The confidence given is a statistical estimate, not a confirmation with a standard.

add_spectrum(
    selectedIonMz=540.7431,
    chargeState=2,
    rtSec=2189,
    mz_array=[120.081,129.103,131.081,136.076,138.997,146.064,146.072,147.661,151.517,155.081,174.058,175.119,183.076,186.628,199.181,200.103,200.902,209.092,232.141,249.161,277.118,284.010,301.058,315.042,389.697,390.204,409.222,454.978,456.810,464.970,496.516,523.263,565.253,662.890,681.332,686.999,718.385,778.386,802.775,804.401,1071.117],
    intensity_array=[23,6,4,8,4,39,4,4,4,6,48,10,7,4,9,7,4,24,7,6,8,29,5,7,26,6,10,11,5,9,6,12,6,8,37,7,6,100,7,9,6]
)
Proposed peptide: (ac)-MEPGTNSFR (prob. 99%)
Modified residues: acetylation on the N-terminus | Calculated mass: 1079.4706 Da | Explained intensity: 57% | Protein: Zinc finger and BTB domain-containing protein 43 (ZBTB43, O43298) | Taxon: Homo sapiens | Measured neutral mass: 1079.472 Da
Fragment assignments: 175.12 -> y1 +R, 409.22 -> y3 +SF, 523.26 -> y4 +N, 681.33 -> y6 +GT, 778.39 -> y7 +P, 389.70 -> y7++, 174.06 -> b1 +(ac)-M, 146.06 -> a1, 155.08 -> int. PG, 120.08 -> immonium F

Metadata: The sample is from Homo sapiens. Enzymatic digestion was performed using trypsin. The spectra were recorded with HCD fragmentation.